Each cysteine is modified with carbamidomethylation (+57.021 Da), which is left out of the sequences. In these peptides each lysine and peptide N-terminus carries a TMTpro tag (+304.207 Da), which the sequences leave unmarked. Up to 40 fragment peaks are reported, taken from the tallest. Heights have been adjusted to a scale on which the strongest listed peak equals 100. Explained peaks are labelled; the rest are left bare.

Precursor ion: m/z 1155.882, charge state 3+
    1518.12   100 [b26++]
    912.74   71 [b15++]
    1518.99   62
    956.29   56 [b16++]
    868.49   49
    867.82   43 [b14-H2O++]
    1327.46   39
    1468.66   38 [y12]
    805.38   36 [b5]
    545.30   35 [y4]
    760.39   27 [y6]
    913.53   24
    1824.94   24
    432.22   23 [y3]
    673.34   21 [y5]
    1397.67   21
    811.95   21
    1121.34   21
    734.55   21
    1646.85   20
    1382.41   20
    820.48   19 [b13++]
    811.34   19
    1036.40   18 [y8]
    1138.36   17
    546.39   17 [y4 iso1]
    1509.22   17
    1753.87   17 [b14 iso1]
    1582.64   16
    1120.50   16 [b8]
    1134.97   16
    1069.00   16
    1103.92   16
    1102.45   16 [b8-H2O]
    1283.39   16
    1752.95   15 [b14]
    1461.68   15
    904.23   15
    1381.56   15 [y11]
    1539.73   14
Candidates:
1. GEGQEPAFSFLATLASSSSEEM[Oxidation]ESQLQER, 90%
Modified residues: oxidation on M22
Chemical formula: C140[13C]7H230N36[15N]2O56S
Calculated monoisotopic mass: 3464.6214 Da
Cleavages seen: 13 of 28
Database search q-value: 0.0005
Source protein: E3 ubiquitin-protein ligase BRE1A (RNF20, Q5VTR2)
Residues: 149-177
Species: Homo sapiens
Measured neutral mass: 3464.624 Da
Residues whose order the peaks leave open: G1-E5, P6-F8, S9-T13, S19-E21, M22-E23, Q27-R29

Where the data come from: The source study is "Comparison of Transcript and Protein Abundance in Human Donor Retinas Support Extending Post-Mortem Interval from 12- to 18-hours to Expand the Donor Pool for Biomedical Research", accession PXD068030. The sample was prepared from Homo sapiens. Sample conditions: material: retina (macular punch inferior to fovea); mixed in multiplex: post-mortem interval 12 h and 18 h, 7 donors; fraction: high pH fraction 25% acetonitrile. Digestion enzyme: trypsin. These are CID spectra acquired on Orbitrap Eclipse. Low-resolution MS/MS; allow 0.5 m/z on fragment masses.